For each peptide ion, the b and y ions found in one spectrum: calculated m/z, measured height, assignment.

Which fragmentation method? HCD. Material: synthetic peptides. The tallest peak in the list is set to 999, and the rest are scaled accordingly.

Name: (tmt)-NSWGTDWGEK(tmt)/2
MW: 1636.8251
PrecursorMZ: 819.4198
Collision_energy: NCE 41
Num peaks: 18
344.213 999 b1
376.276 669 y1
431.245 819 b2
505.318 220 y2
562.340 509 y3
617.324 260 b3
674.346 220 b4
748.419 719 y4
775.394 130 b5
863.446 140 y5
890.421 729 b6
964.494 60 y6
1021.515 150 y7
1076.500 50 b7
1133.521 40 b8
1207.594 60 y8
1262.564 20 b9
1294.627 50 y9

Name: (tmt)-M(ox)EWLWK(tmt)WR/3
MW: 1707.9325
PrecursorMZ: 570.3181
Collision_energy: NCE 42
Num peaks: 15
175.119 999 y1
359.732 70 y3++
361.198 240 y2
377.206 40 b1
452.771 130 y4++
506.248 120 b2
509.313 110 y5++
602.353 350 y6++
666.874 320 y7++
692.328 60 b3
718.456 80 y3
805.412 40 b4
904.535 170 y4
1017.620 100 y5
1203.699 30 y6

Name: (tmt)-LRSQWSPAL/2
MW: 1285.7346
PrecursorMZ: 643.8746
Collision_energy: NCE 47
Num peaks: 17
132.102 363 y1
203.139 651 y2
300.192 999 y3
343.254 863 b1
357.727 908 b4++
387.224 106 y4
450.766 363 b5++
494.282 379 b6++
499.355 394 b2
542.809 151 b7++
578.327 30 b8++
586.387 893 b3
714.446 575 b4
900.525 136 b5
944.495 61 y8
987.557 121 b6
1084.610 15 b7

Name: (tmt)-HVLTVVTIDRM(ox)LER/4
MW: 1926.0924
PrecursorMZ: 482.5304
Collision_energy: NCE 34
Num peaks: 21
175.119 330 y1
184.118 70 b1++
233.652 120 b2++
290.194 110 b3++
304.162 10 y2
340.718 160 b4++
360.695 130 y5++
367.229 999 b1
390.252 20 b5++
417.246 20 y3
418.208 20 y6++
466.298 949 b2
474.750 80 y7++
525.274 330 y8++
574.808 470 y9++
579.382 160 b3
624.342 230 y10++
674.866 380 y11++
680.429 120 b4
731.408 50 y12++
779.498 40 b5

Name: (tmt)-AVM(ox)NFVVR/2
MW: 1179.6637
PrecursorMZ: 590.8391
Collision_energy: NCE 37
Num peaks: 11
175.119 999 y1
274.187 80 y2
301.207 360 b1
400.276 230 b2
520.324 60 y4
547.311 100 b3
634.367 140 y5
661.354 230 b4
808.422 150 b5
880.471 30 y7
907.491 90 b6

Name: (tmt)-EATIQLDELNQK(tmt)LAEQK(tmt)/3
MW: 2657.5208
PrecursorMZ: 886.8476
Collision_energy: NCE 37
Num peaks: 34
359.213 320 b1
376.276 230 y1
430.250 200 b2
504.334 210 y2
531.298 340 b3
587.882 90 y6++
633.377 150 y3
644.382 240 b4
651.911 70 y7++
704.414 250 y4
708.932 100 y8++
765.474 80 y9++
772.440 220 b5
817.498 190 y5
829.996 190 y10++
885.524 80 b6
887.509 999 y11++
921.522 140 b12++
944.051 50 y12++
978.064 60 b13++
1000.551 190 b7
1008.081 60 y13++
1013.583 40 b14++
1064.623 40 y14++
1078.104 50 b15++
1115.146 50 y15++
1129.594 90 b8
1150.665 50 y16++
1174.756 40 y6
1242.678 80 b9
1302.815 10 y7
1356.721 20 b10
1416.858 30 y8
1484.779 10 b11

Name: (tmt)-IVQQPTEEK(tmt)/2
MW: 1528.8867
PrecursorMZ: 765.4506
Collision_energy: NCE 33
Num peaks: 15
343.254 629 b1
376.276 250 y1
442.323 440 b2
505.318 220 y2
570.381 410 b3
634.361 80 y3
698.440 609 b4
735.409 50 y4
832.461 999 y5
896.540 20 b6
960.520 140 y6
1025.583 80 b7
1088.578 190 y7
1154.625 80 b8
1187.647 300 y8

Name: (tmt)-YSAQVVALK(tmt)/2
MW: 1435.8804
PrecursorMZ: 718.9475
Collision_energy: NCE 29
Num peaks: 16
376.276 929 y1
393.234 699 b1
480.266 420 b2
489.360 559 y2
551.303 480 b3
560.397 919 y3
659.465 999 y4
679.361 709 b4
758.534 529 y5
778.430 899 b5
877.498 669 b6
886.592 350 y6
948.535 500 b7
957.629 290 y7
1044.661 599 y8
1061.619 400 b8

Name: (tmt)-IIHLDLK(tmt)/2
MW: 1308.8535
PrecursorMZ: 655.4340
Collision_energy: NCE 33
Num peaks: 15
343.254 989 b1
376.276 370 y1
411.258 20 b5++
427.768 170 y5++
456.338 729 b2
484.311 120 y6++
489.360 999 y2
593.397 400 b3
604.387 440 y3
706.481 160 b4
717.471 420 y4
821.508 470 b5
854.530 490 y5
934.592 60 b6
967.614 340 y6

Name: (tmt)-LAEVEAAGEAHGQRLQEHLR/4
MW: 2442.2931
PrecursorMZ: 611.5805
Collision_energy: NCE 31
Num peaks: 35
175.119 70 y1
343.254 30 b1
414.291 60 b2
425.234 80 y10+++
448.913 70 y11+++
476.278 10 y7++
491.927 30 y12+++
510.934 160 y13+++
534.613 180 y14+++
540.307 30 y8++
543.334 490 b3
554.305 10 y4
558.292 220 y15+++
568.818 210 y9++
601.307 60 y16+++
634.329 20 y17+++
637.347 310 y10++
642.402 460 b4
654.343 30 b11++
672.866 320 y11++
719.373 20 b18+++
737.387 160 y12++
757.068 10 b19+++
765.898 999 y13++
771.445 509 b5
795.447 20 y6
801.416 669 y14++
836.935 559 y15++
842.482 240 b6
901.456 200 y16++
913.519 70 b7
950.990 20 y17++
970.541 40 b8
1099.583 40 b9
1170.620 30 b10